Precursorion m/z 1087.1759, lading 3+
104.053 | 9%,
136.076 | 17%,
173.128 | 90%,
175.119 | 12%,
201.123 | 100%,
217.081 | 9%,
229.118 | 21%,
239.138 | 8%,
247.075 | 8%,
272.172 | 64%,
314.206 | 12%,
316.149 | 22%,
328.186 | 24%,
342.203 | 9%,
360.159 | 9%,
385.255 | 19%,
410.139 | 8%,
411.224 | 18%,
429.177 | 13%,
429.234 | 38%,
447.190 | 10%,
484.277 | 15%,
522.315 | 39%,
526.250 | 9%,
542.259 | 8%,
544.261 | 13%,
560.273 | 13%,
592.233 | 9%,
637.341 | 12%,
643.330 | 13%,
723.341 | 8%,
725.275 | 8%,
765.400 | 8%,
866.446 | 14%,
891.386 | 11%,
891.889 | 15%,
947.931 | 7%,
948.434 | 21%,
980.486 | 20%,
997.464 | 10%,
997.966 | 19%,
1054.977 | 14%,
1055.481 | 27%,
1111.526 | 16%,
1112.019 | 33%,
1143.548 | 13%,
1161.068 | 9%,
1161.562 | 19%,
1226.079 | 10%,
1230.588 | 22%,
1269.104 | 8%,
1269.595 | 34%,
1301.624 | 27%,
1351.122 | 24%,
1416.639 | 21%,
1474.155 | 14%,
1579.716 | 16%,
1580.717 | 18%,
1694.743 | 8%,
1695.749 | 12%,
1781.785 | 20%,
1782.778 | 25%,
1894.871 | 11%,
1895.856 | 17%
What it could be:
  SLIDMYSEVLDVLSDYDASYNTQDHLPR, 99%
Modified residues: none | Elemental formula: C142H215N35O51S | Calculated mass: 3258.5027 Da | Precursor error: +1.0 ppm | Intensity explained: 82% | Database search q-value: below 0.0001 | Residues whose order the peaks leave open: S1-L2, S7-E8
Assigned peaks: 104.053 is imm M, 136.076 is imm Y, 173.128 is a(2), 175.119 is y(1), 201.123 is b(2), 217.081 is internal-SE, 229.118 is internal-ID, 247.075 is internal-DM, 272.172 is y(2), 314.206 is b(3), 316.149 is internal-SEV, 328.186 is internal-VLD, 342.203 is internal-LID, 360.159 is internal-IDM, 385.255 is y(3), 410.139 is internal-DMY, 411.224 is b(4)-H2O, 429.234 is b(4), 522.315 is y(4), 542.259 is b(5)-H2O, 560.273 is b(5), 637.341 is y(5), 723.341 is b(6), 765.400 is y(6), 866.446 is y(7), 891.386 is y(15)++, 891.889 is y(15)++ isotope, 947.931 is y(16)++, 980.486 is y(8), 997.464 is y(17)++, 997.966 is y(17)++ isotope, 1054.977 is y(18)++, 1055.481 is y(18)++ isotope, 1111.526 is y(19)++, 1112.019 is y(19)++ isotope, 1143.548 is y(9), 1161.068 is y(20)++, 1161.562 is y(20)++ isotope, 1230.588 is y(10), 1269.104 is y(22)++, 1301.624 is y(11), 1416.639 is y(12), 1579.716 is y(13), 1580.717 is y(13) isotope, 1694.743 is y(14), 1695.749 is y(14) isotope, 1781.785 is y(15), 1782.778 is y(15) isotope, 1894.871 is y(16)

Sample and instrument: The sample was obtained from Mus musculus. Experimental condition: genotype: wild type; material: bladder; extract: integral membrane fraction (carbonate-extracted); time: adult. The digest was prepared with trypsin.